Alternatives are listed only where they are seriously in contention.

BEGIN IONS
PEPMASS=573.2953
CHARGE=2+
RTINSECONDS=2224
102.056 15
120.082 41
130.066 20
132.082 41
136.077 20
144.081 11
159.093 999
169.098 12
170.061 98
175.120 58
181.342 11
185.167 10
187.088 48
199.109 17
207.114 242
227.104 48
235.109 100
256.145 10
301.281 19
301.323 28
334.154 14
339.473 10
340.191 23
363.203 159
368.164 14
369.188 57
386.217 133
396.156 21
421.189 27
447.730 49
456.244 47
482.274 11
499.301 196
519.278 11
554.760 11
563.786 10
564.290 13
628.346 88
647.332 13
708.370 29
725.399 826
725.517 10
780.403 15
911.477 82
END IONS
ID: SFWPELPNR (99%)
Modifications: none; Chemical formula: C54H76N14O14; Monoisotopic mass: 1144.5665 Da; Explained intensity: 88%; Cleavages seen: 6 of 8; Taxon: Homo sapiens
Interpreted peaks: 102.056 immonium E; 120.082 immonium F; 159.093 immonium W; 175.120 y1; 199.109 int PE-CO; 207.114 a2; 227.104 int PE; 235.109 b2; 334.154 int FW; 340.191 int PEL; 363.203 y6 2+; 369.188 y3-NH3; 386.217 y3; 421.189 b3; 447.730 y7-NH3 2+; 456.244 y7 2+; 482.274 y4-NH3; 499.301 y4; 564.290 prec-H2O 2+; 628.346 y5; 708.370 y6-NH3; 725.399 y6; 911.477 y7

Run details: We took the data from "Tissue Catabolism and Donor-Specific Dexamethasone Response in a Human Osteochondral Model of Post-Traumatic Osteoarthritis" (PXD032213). The sample was obtained from Homo sapiens. Recorded for this sample: material: explant culture medium; clinical group: normal (Collins grade 0-1); treatment: mechanical injury + TNF-alpha/IL-6/sIL-6R; dose: 60% strain impact; 25 ng/mL TNF-alpha + 50 ng/mL IL-6 + 250 ng/mL sIL-6R; time: pooled medium days 3-21; medium: low-glucose phenol red-free DMEM. The enzyme used for digestion was trypsin. The instrument in this experiment was Q Exactive HF-X; ions were fragmented by HCD.